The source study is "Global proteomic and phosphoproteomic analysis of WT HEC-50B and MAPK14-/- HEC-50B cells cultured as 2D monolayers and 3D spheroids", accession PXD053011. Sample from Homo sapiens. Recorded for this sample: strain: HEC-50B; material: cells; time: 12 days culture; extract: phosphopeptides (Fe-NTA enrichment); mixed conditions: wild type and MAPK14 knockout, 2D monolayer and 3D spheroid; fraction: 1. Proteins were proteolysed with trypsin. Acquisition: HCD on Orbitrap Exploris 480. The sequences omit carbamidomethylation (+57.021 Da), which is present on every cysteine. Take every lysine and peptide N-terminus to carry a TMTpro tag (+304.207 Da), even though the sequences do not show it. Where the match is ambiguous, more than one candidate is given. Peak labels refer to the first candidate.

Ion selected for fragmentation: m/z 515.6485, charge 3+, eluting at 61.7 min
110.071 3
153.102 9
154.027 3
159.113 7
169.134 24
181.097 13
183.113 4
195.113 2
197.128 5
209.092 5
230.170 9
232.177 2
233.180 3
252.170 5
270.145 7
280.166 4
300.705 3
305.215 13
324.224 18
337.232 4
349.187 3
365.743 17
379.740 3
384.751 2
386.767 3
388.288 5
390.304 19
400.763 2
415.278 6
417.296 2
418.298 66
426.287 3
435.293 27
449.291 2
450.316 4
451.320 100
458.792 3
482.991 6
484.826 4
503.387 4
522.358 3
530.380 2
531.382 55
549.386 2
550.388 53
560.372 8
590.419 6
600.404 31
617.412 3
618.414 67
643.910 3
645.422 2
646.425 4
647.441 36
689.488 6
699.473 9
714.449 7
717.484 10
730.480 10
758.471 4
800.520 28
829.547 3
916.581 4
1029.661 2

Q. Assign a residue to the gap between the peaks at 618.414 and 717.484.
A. It works out to 99.070, which fits valine (V) (residue mass 99.068).

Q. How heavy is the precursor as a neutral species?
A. In daltons, 1543.924, from (m/z − 1.00728) × 3.

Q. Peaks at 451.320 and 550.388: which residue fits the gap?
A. The spacing comes out at 99.068. That corresponds to valine (V), residue mass 99.068.

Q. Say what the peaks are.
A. 451.32 -> y1, 550.39 -> y2, 647.44 -> y3, 324.22 -> y3++, 418.30 -> b1, 531.38 -> b2, 618.41 -> b3, 717.48 -> b4, 730.48 -> y4-H3PO4, 365.74 -> y4-H3PO4++, 829.55 -> y5-H3PO4, 415.28 -> y5-H3PO4++, 916.58 -> y6-H3PO4, 458.79 -> y6-H3PO4++, 1029.66 -> y7-H3PO4, 600.40 -> b3-H2O, 699.47 -> b4-H2O, 800.52 -> b5-H3PO4, 390.30 -> a1, 503.39 -> a2, 590.42 -> a3, 689.49 -> a4, 482.99 -> parent-H3PO4+++, 169.13 -> internal PV-CO, 197.13 -> internal PV, 305.22 -> cleaved tag

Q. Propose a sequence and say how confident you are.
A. IISVT(+79.97)PVK
Match confidence: 0.99

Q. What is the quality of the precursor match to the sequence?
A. Error in ppm: +0.1 (calculated m/z 515.6485).

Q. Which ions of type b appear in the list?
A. b1, b2, b3 and b4.

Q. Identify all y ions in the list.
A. y1, y2 and y3.

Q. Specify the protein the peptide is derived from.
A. Sister chromatid cohesion protein PDS5 homolog A (PDS5A, Q29RF7), residues 1204 to 1211.